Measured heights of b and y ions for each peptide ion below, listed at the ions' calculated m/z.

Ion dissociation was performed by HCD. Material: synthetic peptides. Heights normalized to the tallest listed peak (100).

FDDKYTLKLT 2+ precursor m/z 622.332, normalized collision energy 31
120.066 (15) [y1]
233.150 (52) [y2]
263.103 (37) [b2]
361.245 (27) [y3]
378.130 (25) [b3]
474.329 (10) [y4]
491.284 (23) [y8 2+]
506.225 (14) [b4]
548.798 (37) [y9 2+]
562.803 (93) [b9 2+]
575.376 (13) [y5]
669.288 (39) [b5]
738.440 (20) [y6]
770.336 (43) [b6]
883.420 (100) [b7]
981.562 (11) [y8]
1011.515 (26) [b8]
1096.589 (10) [y9]

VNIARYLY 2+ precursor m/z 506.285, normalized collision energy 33
182.081 (46) [y1]
214.119 (72) [b2]
277.674 (4) [b5 2+]
295.165 (5) [y2]
327.203 (4) [b3]
399.729 (2) [y6 2+]
554.341 (10) [b5]
614.330 (17) [y4]
685.367 (100) [y5]
717.404 (23) [b6]
798.451 (99) [y6]
830.488 (16) [b7]
912.494 (79) [y7]

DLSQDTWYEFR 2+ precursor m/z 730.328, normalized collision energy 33
175.119 (20) [y1]
229.118 (54) [b2]
316.150 (10) [b3]
322.187 (52) [y2]
444.209 (3) [b4]
451.230 (30) [y3]
559.236 (2) [b5]
614.293 (64) [y4]
660.284 (2) [b6]
800.373 (55) [y5]
901.420 (73) [y6]
1016.447 (100) [y7]
1144.506 (31) [y8]
1231.538 (59) [y9]

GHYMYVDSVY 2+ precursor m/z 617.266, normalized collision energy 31
182.081 (100) [y1]
195.088 (10) [b2]
281.150 (12) [y2]
358.151 (32) [b3]
376.165 (6) [b6 2+]
433.679 (4) [b7 2+]
477.195 (5) [b8 2+]
489.191 (25) [b4]
652.255 (66) [b5]
751.323 (42) [b6]
866.350 (30) [b7]
953.382 (56) [b8]
1052.451 (17) [b9]

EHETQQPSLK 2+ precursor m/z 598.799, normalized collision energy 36
147.113 (24) [y1]
260.197 (18) [y2]
267.109 (77) [b2]
347.229 (11) [y3]
377.162 (2) [b6 2+]
396.151 (25) [b3]
444.282 (100) [y4]
469.204 (5) [b8 2+]
497.199 (5) [b4]
534.278 (23) [y9 2+]
572.340 (6) [y5]
625.258 (10) [b5]
700.399 (8) [y6]
753.316 (16) [b6]
801.446 (39) [y7]
930.489 (46) [y8]
937.401 (2) [b8]

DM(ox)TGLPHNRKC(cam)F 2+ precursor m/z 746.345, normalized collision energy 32
263.070 (11) [b2]
326.117 (5) [y2]
364.117 (4) [b3]
421.139 (14) [b4]
479.737 (24) [y7 2+]
564.790 (5) [y9 2+]
615.314 (9) [y10 2+]
688.832 (10) [y11 2+]
724.356 (12) [y5]
861.415 (4) [y6]
958.468 (100) [y7]
1128.573 (9) [y9]
1229.621 (4) [y10]

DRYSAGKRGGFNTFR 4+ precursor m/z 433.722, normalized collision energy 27
175.119 (24) [y1]
212.121 (14) [y3 2+]
260.133 (5) [b7 3+]
272.135 (14) [b2]
322.187 (76) [y2]
380.540 (14) [y10 3+]
399.204 (10) [b11 3+]
404.220 (10) [y11 3+]
423.235 (100) [y3]
433.230 (19) [y12 3+]
435.199 (24) [b3]
437.218 (24) [b12 3+]
477.749 (10) [y8 2+]
522.231 (43) [b4]
524.768 (14) [b10 2+]
537.278 (29) [y4]
541.796 (10) [y9 2+]
570.307 (62) [y10 2+]
593.268 (10) [b5]
598.302 (52) [b11 2+]
605.826 (19) [y11 2+]
655.323 (43) [b12 2+]

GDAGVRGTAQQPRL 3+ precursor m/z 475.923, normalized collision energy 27
173.056 (23) [b2]
193.132 (4) [y3 2+]
244.093 (7) [b3]
288.203 (1) [y2]
301.114 (3) [b4]
321.190 (2) [y5 2+]
385.256 (45) [y3]
393.199 (2) [b9 2+]
457.228 (3) [b10 2+]
513.314 (25) [y4]
513.794 (12) [y9 2+]
521.257 (1) [b11 2+]
556.284 (1) [b6]
563.328 (14) [y10 2+]
591.839 (81) [y11 2+]
627.357 (100) [y12 2+]
641.373 (11) [y5]
712.410 (3) [y6]
714.353 (3) [b8]
785.390 (7) [b9]
870.479 (1) [y8]
913.449 (4) [b10]

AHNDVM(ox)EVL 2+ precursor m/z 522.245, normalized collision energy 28
132.102 (15) [y1]
209.103 (3) [b2]
231.170 (9) [y2]
269.124 (1) [b5 2+]
342.642 (28) [b6 2+]
407.163 (39) [b7 2+]
438.173 (6) [b4]
456.698 (3) [b8 2+]
537.242 (26) [b5]
684.277 (32) [b6]
813.320 (100) [b7]
912.388 (17) [b8]

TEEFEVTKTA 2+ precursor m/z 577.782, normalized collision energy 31
191.103 (20) [y2]
231.098 (100) [b2]
319.198 (22) [y3]
360.140 (36) [b3]
420.245 (29) [y4]
507.209 (7) [b4]
519.314 (17) [y5]
636.251 (7) [b5]
648.356 (19) [y6]
735.320 (4) [b6]
795.425 (27) [y7]
924.467 (36) [y8]
1053.510 (4) [y9]

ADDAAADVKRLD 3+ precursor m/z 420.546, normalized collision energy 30
134.045 (14) [y1]
187.071 (100) [b2]
247.129 (3) [y2]
266.166 (3) [y4 2+]
302.098 (64) [b3]
315.700 (53) [y5 2+]
373.135 (23) [b4]
373.214 (24) [y6 2+]
403.230 (25) [y3]
408.732 (55) [y7 2+]
444.173 (11) [b5]
444.251 (97) [y8 2+]
479.769 (83) [y9 2+]
531.325 (56) [y4]
537.283 (98) [y10 2+]
594.796 (75) [y11 2+]
630.393 (50) [y5]
745.420 (82) [y6]
816.457 (87) [y7]
887.495 (39) [y8]
958.532 (4) [y9]

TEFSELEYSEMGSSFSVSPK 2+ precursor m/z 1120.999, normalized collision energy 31
147.113 (15) [y1]
231.098 (95) [b2]
244.166 (57) [y2]
331.198 (100) [y3]
378.166 (34) [b3]
430.266 (16) [y4]
465.198 (12) [b4]
517.298 (49) [y5]
578.271 (7) [y11 2+]
594.241 (23) [b5]
664.366 (16) [y6]
707.325 (11) [b6]
751.398 (21) [y7]
836.367 (15) [b7]
838.430 (22) [y8]
895.452 (76) [y9]
999.431 (7) [b8]
1026.492 (48) [y10]
1155.535 (38) [y11]
1242.567 (98) [y12]
1405.630 (88) [y13]
1534.673 (47) [y14]
1647.757 (28) [y15]
1776.800 (6) [y16]

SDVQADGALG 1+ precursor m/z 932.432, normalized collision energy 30
189.123 (18) [y2]
203.066 (41) [b2]
302.135 (97) [b3]
430.193 (93) [b4]
501.230 (86) [b5]
616.257 (52) [b6]
673.279 (33) [b7]
744.316 (100) [b8]
857.400 (37) [b9]

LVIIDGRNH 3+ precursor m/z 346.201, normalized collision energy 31
156.077 (12) [y1]
213.160 (25) [b2]
242.125 (16) [y4 2+]
270.120 (4) [y2]
299.638 (8) [y5 2+]
356.180 (21) [y6 2+]
412.722 (8) [y7 2+]
483.242 (46) [y4]
598.269 (100) [y5]
711.353 (58) [y6]
824.437 (3) [y7]